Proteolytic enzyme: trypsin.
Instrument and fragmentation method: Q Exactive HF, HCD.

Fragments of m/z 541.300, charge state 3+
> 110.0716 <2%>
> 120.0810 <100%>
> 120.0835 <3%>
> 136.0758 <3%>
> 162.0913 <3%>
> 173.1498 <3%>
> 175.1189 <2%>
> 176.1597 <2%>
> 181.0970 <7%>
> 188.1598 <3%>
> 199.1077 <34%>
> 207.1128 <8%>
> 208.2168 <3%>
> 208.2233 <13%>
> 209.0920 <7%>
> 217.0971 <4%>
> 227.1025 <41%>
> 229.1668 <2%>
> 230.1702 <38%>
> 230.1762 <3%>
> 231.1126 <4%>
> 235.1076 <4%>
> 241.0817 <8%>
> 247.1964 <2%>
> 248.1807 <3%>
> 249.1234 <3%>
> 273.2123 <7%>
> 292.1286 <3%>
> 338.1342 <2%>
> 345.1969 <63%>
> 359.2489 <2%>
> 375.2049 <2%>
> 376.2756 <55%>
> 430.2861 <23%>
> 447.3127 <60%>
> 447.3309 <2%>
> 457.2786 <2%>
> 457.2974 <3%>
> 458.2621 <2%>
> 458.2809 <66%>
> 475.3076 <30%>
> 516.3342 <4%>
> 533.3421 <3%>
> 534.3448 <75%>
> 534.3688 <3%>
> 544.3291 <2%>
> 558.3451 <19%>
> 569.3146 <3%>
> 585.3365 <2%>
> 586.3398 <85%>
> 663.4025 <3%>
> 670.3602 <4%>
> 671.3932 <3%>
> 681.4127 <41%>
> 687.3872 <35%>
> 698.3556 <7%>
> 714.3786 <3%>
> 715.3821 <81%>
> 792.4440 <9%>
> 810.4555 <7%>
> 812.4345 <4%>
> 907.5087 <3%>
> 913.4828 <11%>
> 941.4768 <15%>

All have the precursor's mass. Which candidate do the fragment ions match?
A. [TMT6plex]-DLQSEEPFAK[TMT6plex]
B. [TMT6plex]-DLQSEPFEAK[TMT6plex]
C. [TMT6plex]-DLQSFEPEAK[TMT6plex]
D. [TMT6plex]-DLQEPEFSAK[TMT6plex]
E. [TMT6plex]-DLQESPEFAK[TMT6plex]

It's D: [TMT6plex]-DLQEPEFSAK[TMT6plex].

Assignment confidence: 99%
Interpreted peaks:
- immonium F, 120.0810
- internal EP-CO, 199.1077
- internal FS-CO, 207.1128
- internal EP-H2O, 209.0920
- internal FS-H2O, 217.0971
- internal EP, 227.1025
- cleaved tag, 230.1702
- internal FS, 235.1076
- b1, 345.1969
- y1-NH3, 359.2489
- y1, 376.2756
- a2, 430.2861
- y2, 447.3127
- b2, 458.2809
- y3-H2O, 516.3342
- y3, 534.3448
- a3, 558.3451
- b3-NH3, 569.3146
- b3, 586.3398
- y4-H2O, 663.4025
- y4, 681.4127
- a4, 687.3872
- b4-NH3, 698.3556
- b4, 715.3821
- y5-H2O, 792.4440
- y5, 810.4555
- b5, 812.4345
- y6, 907.5087
- a6, 913.4828
- b6, 941.4768